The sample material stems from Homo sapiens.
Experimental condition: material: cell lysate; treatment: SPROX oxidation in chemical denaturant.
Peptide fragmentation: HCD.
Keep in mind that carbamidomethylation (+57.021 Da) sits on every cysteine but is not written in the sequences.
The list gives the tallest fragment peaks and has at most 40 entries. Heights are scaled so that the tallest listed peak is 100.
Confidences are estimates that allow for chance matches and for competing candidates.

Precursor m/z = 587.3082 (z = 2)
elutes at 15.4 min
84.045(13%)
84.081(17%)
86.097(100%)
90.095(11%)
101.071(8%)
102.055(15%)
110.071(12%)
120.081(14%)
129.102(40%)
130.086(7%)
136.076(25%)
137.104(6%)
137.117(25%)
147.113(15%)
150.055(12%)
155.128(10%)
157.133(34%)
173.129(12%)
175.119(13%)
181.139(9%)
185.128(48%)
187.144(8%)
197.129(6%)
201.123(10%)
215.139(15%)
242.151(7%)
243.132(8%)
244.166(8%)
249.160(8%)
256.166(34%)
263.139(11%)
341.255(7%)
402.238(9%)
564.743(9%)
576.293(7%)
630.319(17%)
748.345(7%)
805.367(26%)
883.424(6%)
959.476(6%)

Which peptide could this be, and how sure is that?
LAALGGN(+0.98)SSPSAK - 0.99

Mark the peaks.
86.097	L/I immonium
185.128	b(2)
129.102	y(1)-H2O
157.133	a(2)
256.166	b(3)
805.367	y(9)
84.081	K-NH3 immonium
147.113	y(1)
201.123	y(2)-NH3
402.238	y(4)
748.345	y(8)
242.151	internal-ALG
130.086	y(1)-NH3
576.293	y(6)

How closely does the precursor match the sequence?
The deviation from the calculated m/z of 587.3091 is -1.6 ppm.

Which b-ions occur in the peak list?
b2 and b3.